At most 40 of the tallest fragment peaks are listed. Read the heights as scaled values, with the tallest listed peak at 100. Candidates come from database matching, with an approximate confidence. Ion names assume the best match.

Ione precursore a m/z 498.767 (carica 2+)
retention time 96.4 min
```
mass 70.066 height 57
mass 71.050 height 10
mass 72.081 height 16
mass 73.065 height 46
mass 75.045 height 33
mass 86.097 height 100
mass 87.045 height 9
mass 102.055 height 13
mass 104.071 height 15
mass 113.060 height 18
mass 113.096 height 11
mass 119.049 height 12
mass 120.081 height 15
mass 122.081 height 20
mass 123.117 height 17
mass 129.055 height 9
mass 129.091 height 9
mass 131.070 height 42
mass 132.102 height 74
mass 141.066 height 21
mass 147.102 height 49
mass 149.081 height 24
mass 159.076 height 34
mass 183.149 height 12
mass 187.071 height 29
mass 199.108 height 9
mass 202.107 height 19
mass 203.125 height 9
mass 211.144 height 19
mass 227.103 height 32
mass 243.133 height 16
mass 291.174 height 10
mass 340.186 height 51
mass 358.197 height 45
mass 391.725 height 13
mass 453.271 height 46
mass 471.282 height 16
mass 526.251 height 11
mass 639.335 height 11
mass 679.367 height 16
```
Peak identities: y1 +L 132.102; y3 +PE 358.197; y4 +L 471.282; b2 +GE 187.071; b5 +PLE 526.251; b6 +L 639.335; y2-H2O 243.133; y3-H2O 340.186; y4-H2O 453.271; a2 159.076; internal PL-CO 183.149; internal EP-CO 199.108; internal PL 211.144; internal EP 227.103; internal PLELPE 679.367; imm P 70.066; imm L/I 86.097; imm E 102.055
Possible peptides:
* GEPLELPEL (confidence 0.99)
Elemental formula: C45H73N9O16 | Source protein: Condensin complex subunit 2 (NCAPH, Q15003) | Species: Homo sapiens | Stretches of unproven order: G1-E2, P3-E5, P7-E8

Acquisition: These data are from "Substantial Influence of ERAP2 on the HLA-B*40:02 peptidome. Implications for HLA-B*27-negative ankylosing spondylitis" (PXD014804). Sample species: Homo sapiens. Sample details: strain: HMy2.C1R transfected with HLA-B*40:02; material: B lymphoblastoid cells; extract: HLA class I-bound peptides (W6/32 immunoaffinity, acid elution). Proteolytic digestion was not part of the sample preparation. The instrument was Q Exactive, and the fragmentation method was HCD.